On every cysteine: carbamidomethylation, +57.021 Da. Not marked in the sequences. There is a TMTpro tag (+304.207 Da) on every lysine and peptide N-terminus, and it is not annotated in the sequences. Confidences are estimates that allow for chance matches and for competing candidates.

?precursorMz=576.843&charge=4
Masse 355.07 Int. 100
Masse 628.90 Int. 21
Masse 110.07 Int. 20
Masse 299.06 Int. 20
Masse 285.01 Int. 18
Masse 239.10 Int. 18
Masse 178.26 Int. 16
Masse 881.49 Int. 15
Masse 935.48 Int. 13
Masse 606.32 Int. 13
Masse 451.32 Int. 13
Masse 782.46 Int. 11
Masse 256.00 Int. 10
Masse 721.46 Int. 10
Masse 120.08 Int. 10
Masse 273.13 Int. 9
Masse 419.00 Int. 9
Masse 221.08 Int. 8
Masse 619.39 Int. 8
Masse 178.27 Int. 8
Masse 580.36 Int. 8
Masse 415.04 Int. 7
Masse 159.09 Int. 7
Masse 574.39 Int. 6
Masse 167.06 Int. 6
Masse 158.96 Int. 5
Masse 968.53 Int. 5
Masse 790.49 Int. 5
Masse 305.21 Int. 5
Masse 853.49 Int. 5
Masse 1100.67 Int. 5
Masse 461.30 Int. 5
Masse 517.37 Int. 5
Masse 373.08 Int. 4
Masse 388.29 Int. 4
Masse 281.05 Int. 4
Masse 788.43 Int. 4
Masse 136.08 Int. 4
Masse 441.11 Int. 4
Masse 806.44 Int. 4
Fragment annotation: 120.08 F immonium | 159.09 W immonium | 305.21 cleaved tag | 451.32 y1 | 580.36 y2 | 606.32 b2 | 628.90 y5++ | 788.43 b4-H2O | 806.44 b4 | 935.48 b5
Best match: WDLSELPKFEK (near certain, 99%)
Mods: only the fixed ones
Elemental formula: C90[13C]21H173N17[15N]6O28
Bond coverage: 6 of 10
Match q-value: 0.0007
Source protein: Probable ATP-dependent RNA helicase DDX17 (Ddx17, Q501J6)
Protein's organism: Mus musculus
Observed mass: 2303.343 Da

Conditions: The sample was taken from Mus musculus. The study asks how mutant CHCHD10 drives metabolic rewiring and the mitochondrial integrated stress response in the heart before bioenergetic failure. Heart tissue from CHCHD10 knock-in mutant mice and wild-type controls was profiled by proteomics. Heart tissue was minced, homogenized and lysed in 9 M urea, 50 mM Tris pH 8 with phosphatase and protease inhibitors. LC-MS/MS was run on an Orbitrap Fusion Lumos. Sample details: material: heart. The digestion used trypsin. Spectra were recorded on Orbitrap Fusion Lumos using HCD fragmentation.